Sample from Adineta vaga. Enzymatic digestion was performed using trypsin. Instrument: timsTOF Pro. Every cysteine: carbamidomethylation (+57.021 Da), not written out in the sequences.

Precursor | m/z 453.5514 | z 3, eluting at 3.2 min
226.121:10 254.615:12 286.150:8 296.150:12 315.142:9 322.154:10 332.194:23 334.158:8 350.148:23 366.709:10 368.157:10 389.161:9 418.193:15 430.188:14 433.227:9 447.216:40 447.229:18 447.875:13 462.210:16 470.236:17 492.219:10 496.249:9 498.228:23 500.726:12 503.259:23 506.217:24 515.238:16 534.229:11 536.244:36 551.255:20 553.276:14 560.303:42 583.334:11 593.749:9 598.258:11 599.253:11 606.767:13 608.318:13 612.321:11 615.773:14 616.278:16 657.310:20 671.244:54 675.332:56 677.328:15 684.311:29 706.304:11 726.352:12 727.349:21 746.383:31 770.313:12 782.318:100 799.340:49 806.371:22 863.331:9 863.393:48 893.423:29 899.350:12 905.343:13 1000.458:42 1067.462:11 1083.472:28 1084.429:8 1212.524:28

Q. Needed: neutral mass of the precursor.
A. 1357.632 Da; that is (m/z − 1.00728) times 3.

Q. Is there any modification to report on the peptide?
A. No.

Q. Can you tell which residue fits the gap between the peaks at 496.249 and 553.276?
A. It works out to 57.027, which fits glycine (G) (residue mass 57.021).

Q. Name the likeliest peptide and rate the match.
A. KETHGMDIDGQK
Confidence: high, 99%

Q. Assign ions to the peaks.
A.
y3 332.194
y4 447.216
y5 560.303
y6 675.332
y7 806.371
y8 863.393
y9 1000.458
y9(2+) 500.726
y9(3+) 334.158
y10(2+) 551.255
y11(2+) 615.773
b4 496.249
b5 553.276
b6 684.311
b7 799.340
b11 1212.524
b11(2+) 606.767
y4-17 430.188
y6-18 657.310
y9-17(2+) 492.219
y10-18 1083.472
b5-17 536.244
b7-17 782.318
b10-17 1067.462
b10-17(2+) 534.229
b11-17(2+) 598.258
prec-17(3+) 447.875
int(ETH-18) 350.148
int(ETH) 368.157
y11(2+) iso1 616.278